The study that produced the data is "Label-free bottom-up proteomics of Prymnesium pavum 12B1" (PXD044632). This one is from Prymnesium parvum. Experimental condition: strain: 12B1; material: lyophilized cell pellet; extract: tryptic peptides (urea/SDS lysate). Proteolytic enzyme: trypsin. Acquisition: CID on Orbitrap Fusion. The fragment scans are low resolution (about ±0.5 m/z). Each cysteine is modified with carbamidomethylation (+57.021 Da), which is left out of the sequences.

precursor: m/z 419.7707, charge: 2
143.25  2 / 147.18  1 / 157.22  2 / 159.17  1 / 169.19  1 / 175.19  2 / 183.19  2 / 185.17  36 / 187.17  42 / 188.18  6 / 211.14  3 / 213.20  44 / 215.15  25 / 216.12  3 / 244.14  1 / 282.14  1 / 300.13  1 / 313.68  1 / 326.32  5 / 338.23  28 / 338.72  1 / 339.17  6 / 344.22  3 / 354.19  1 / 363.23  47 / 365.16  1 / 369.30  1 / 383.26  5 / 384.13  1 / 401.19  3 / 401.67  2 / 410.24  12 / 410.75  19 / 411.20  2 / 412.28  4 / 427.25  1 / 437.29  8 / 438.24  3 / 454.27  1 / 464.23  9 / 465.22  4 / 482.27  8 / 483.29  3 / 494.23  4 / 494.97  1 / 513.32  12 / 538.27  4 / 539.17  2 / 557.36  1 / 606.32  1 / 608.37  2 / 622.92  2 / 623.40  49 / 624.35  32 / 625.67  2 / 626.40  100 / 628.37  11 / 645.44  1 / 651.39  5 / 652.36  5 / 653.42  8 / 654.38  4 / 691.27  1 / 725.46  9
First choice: LVLTPAPK
Conf.: 99%
Other contenders: none
Monoisotopic mass: 837.5324 Da | Matched intensity: 45% | Backbone bonds with an ion: 4 of 7 | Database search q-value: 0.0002 | From protein: Cysteine synthase (AB1Y20_004784, A0AB34IZ40) | Position in protein: 158-165 | Protein's organism: Prymnesium parvum | Order taken from the database: P5-K8
Peak annotations:
412.28  y4
513.32  y5
626.40  y6
725.46  y7
363.23  y7^2+
213.20  b2
326.32  b3
185.17  a2
410.75  precursor-H2O^2+